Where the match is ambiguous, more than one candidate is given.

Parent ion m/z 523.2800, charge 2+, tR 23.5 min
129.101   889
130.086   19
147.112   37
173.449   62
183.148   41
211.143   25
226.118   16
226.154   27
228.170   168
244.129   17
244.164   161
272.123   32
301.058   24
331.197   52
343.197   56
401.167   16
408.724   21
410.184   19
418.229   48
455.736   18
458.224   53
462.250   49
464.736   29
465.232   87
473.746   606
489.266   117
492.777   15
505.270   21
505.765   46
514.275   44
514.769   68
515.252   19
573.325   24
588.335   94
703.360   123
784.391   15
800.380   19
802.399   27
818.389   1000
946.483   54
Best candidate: VKDDVASSPK
Confidence: 0.99
Modified residues: none; Chemical formula: C44H76N12O17; Calculated mass: 1044.5451 Da; Intensity explained: 91%; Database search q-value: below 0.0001
Fragment ions: {"y1": 147.112, "y2": 244.164, "y3": 331.197, "y4": 418.229, "y5": 489.266, "y6": 588.335, "y7": 703.360, "y8": 818.389, "y9": 946.483, "y9++": 473.746, "b2": 228.170, "b3": 343.197, "b4": 458.224, "b8": 802.399, "y1-H2O": 129.101, "y1-NH3": 130.086, "y2-H2O": 226.154, "y8-H2O": 800.380, "y9-H2O++": 464.736, "y9-NH3++": 465.232, "b2-NH3": 211.143, "prec-H2O++": 514.275, "prec-NH3++": 514.769, "KD internal": 244.129, "SSP internal": 272.123, "DDVA internal": 401.167}

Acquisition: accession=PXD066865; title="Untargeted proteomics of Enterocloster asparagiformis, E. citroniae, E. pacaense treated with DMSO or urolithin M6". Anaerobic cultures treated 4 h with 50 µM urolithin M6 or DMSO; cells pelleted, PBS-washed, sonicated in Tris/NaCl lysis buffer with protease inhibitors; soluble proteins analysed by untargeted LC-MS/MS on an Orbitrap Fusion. Digested with trypsin. Instrument used: Orbitrap Fusion.